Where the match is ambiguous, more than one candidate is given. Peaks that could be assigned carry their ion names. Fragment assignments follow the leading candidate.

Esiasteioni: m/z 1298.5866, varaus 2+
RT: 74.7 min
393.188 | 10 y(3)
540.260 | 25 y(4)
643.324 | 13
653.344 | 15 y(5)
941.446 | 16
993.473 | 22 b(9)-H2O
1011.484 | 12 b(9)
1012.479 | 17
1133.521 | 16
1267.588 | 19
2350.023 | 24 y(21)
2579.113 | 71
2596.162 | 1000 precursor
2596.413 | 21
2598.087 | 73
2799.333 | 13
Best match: FVSISDQYAPTDM[Oxidation]GAESQIFMSR (prob. 60%)

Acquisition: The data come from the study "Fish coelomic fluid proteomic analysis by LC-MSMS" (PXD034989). The proteins were cleaved with trypsin. Spectra were acquired on timsTOF Pro.